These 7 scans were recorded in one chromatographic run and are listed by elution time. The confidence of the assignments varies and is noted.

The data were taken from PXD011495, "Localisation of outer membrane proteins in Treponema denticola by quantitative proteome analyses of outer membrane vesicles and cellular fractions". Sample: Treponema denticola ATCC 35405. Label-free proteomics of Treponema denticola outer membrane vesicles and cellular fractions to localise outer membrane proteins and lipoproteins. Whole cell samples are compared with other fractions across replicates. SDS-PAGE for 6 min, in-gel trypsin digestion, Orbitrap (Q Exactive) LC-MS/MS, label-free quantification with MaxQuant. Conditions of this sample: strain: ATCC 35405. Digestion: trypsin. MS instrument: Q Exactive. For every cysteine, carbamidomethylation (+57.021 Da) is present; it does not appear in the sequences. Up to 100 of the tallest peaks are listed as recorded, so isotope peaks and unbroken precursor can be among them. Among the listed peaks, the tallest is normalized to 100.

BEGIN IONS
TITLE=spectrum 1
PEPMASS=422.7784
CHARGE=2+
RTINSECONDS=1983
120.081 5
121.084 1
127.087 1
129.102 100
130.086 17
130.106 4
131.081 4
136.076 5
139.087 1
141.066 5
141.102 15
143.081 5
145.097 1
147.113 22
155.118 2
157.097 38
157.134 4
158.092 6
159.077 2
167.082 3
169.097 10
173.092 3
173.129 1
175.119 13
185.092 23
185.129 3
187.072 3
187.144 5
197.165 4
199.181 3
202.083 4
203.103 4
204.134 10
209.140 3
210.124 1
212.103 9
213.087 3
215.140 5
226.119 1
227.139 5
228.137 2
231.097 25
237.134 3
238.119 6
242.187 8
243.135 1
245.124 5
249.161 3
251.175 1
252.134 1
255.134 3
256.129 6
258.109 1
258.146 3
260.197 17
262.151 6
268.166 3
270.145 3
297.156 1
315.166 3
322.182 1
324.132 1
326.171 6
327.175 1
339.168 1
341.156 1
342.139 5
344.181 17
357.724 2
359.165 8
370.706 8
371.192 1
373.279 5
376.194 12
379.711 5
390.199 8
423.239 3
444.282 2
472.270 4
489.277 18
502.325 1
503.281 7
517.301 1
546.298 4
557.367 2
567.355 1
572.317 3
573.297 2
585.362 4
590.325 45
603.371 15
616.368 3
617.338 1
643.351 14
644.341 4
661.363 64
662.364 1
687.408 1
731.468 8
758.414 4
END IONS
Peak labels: 129.102 (y1-H2O) | 130.086 (y1-NH3) | 130.106 (y1-H2O isotope) | 147.113 (y1) | 242.187 (b2) | 260.197 (y2) | 357.724 (y6-NH3++) | 373.279 (y3) | 444.282 (a4) | 472.270 (b4) | 502.325 (y4) | 557.367 (a5) | 567.355 (b5-H2O) | 585.362 (b5) | 603.371 (y5) | 731.468 (y6)
Candidates:
#1 LKTEILK	90%
PTMs: none
Error: -0.8 ppm
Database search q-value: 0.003
From protein: Formiminotransferase-cyclodeaminase family protein (TDE_0046, Q73RN9)
Position in protein: 200-206
Protein's organism: Treponema denticola

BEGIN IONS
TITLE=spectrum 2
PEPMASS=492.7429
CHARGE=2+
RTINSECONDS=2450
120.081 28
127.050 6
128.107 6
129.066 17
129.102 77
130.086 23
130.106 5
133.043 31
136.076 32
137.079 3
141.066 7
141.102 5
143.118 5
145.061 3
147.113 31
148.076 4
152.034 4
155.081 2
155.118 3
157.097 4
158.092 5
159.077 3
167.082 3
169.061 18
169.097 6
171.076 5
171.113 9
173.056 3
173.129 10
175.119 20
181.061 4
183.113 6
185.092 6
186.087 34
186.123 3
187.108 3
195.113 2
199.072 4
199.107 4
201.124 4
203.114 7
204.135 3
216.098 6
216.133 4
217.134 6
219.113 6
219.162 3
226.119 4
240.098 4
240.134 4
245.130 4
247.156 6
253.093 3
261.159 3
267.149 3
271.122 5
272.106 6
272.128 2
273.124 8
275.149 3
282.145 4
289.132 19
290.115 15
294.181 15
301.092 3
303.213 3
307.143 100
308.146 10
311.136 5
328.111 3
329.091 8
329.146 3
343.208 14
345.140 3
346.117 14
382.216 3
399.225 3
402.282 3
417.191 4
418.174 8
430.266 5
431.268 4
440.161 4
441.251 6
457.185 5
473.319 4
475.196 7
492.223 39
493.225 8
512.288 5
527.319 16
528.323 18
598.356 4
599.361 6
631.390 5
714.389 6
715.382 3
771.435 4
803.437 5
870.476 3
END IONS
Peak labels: 120.081 (immonium F) | 129.102 (y1-H2O) | 130.086 (y1-NH3) | 130.106 (y1-H2O isotope) | 147.113 (y1) | 199.072 (b2-NH3) | 216.098 (b2) | 294.181 (y2) | 328.111 (b3-NH3) | 345.140 (b3) | 441.251 (y3) | 512.288 (y4)
Candidates:
#1 TNEQAFFK	90%
PTMs: none
Error: +0.0 ppm
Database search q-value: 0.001
From protein: Lipoprotein, putative (TDE_1656, Q73M54)
Position in protein: 23-30
Protein's organism: Treponema denticola

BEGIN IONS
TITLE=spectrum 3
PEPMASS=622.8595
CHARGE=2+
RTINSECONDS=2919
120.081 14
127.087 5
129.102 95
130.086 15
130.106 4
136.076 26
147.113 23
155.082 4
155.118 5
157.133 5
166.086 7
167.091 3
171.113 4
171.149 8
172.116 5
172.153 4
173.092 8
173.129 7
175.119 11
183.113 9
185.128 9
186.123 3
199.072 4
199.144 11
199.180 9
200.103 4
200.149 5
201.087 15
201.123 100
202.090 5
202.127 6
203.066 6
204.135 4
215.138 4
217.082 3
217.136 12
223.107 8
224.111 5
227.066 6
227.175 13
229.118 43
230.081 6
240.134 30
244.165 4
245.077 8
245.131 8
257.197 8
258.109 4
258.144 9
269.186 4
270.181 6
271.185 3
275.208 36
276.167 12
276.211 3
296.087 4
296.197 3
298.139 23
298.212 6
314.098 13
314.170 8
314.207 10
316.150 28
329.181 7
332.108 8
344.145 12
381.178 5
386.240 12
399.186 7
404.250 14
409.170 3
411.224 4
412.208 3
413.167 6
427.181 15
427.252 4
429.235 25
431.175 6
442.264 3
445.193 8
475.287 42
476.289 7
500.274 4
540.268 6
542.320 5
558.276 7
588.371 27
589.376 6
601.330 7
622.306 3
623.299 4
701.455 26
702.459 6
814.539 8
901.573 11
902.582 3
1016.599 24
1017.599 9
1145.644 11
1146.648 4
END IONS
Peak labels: -
Candidates: not identified

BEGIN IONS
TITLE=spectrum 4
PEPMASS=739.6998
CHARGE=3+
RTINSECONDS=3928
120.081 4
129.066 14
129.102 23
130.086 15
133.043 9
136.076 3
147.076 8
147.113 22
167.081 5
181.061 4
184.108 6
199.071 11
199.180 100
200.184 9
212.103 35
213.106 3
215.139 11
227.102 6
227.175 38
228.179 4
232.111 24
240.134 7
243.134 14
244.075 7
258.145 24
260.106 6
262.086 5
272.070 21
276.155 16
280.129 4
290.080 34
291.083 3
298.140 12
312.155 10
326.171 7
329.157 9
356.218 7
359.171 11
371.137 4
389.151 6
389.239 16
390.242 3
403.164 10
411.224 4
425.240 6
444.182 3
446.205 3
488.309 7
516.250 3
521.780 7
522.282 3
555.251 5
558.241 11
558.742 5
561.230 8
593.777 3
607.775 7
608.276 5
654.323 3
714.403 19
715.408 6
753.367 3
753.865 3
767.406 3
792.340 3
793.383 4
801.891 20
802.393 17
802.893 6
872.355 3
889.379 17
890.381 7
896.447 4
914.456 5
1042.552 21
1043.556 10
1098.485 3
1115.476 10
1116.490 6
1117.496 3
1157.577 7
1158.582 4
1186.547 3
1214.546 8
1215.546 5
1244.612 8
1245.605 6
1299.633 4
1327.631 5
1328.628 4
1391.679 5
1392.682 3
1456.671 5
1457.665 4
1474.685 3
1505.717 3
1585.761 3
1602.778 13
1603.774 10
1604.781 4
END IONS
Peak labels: -
Candidates: no confident match

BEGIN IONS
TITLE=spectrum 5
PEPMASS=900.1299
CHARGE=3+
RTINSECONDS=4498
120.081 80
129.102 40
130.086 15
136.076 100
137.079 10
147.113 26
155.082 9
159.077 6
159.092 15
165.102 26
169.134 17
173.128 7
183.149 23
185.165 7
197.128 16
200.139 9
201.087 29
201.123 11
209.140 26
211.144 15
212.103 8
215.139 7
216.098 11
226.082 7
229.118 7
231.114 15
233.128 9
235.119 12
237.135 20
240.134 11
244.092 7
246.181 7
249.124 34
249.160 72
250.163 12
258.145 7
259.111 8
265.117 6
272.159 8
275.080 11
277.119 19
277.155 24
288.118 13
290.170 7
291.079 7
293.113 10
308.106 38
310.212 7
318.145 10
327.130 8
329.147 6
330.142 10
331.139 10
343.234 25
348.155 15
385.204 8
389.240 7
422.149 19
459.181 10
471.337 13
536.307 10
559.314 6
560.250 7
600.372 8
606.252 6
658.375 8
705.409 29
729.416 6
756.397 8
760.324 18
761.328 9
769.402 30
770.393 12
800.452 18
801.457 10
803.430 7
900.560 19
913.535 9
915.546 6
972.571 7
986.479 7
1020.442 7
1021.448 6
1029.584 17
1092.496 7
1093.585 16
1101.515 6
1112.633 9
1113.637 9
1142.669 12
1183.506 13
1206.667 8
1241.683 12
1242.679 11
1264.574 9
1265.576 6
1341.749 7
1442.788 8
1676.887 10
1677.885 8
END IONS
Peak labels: 120.081 (immonium F) | 129.102 (y1-H2O) | 130.086 (y1-NH3) | 147.113 (y1) | 200.139 (y2-H2O) | 201.123 (y2-NH3) | 212.103 (int. GGP) | 249.124 (a2) | 259.111 (b2-H2O) | 272.159 (y3-NH3) | 277.119 (b2) | 310.212 (int. PLV) | 330.142 (b3-H2O) | 348.155 (b3) | 385.204 (y7++) | 606.252 (b5-H2O) | 769.402 (y7) | 915.546 (y9-CH4SO) | 1029.584 (y11-CH4SO) | 1093.585 (y11) | 1142.669 (y12-CH4SO) | 1183.506 (b10) | 1206.667 (y12)
Candidates:
#1 EFAEFVDKGCPLVIGGPLPHVM(ox)AAK	90%
PTMs: oxidation on M22
Error: +0.7 ppm
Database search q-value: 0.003
From protein: Serine hydroxymethyltransferase (glyA, Q73JA7)
Position in protein: 309-333
Protein's organism: Treponema denticola

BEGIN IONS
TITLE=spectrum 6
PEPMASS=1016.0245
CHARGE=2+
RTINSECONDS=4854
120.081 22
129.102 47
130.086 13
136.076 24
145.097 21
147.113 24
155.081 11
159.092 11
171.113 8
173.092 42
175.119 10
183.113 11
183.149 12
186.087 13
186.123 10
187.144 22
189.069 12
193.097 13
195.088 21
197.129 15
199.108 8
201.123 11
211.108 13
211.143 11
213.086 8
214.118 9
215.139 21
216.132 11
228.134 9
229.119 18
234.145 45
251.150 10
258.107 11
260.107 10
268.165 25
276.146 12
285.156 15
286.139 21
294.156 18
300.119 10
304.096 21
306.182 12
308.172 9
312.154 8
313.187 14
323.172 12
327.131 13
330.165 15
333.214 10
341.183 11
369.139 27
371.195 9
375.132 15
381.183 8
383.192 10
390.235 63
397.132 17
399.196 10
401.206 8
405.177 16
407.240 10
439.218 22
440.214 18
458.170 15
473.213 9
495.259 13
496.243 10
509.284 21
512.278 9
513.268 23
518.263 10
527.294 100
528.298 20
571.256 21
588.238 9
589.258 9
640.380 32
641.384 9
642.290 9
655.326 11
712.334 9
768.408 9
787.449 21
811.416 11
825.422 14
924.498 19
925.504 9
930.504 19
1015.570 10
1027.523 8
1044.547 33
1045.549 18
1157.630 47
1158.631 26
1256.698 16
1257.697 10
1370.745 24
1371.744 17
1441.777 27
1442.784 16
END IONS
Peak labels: -
Candidates: no peptide assigned

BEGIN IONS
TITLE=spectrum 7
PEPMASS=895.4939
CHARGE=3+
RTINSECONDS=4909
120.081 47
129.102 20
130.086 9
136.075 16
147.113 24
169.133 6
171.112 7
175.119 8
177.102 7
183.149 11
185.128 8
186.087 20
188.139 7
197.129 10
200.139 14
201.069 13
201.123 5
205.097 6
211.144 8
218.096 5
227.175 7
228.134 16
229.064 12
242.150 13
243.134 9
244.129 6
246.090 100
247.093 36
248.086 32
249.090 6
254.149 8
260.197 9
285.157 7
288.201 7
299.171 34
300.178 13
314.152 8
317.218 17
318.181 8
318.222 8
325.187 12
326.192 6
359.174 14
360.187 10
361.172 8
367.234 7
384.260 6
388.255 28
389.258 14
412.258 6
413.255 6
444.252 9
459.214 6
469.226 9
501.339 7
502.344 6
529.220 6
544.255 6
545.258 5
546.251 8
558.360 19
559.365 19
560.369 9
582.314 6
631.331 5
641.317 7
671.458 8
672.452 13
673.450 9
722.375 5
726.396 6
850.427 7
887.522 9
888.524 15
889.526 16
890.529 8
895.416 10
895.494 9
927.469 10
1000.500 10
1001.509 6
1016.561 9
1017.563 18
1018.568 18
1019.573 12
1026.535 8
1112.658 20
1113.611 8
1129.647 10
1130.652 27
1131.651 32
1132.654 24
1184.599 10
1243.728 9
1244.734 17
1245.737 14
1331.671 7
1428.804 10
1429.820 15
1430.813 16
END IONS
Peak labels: 120.081 (immonium F) | 129.102 (y1-H2O) | 130.086 (y1-NH3) | 147.113 (y1) | 185.128 (b2) | 260.197 (y2) | 413.255 (b4-H2O) | 726.396 (b7) | 895.494 (precursor+++) | 927.469 (b9) | 1026.535 (b10) | 1112.658 (y10) | 1184.599 (b12) | 1331.671 (b13)
Candidates:
#1 LAVFSHASNVTGFIQPIEEIASILK	99%
PTMs: none
Error: +0.5 ppm
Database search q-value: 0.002
From protein: cysteine desulfurase (TDE_2460, Q73JP9)
Position in protein: 146-170
Protein's organism: Treponema denticola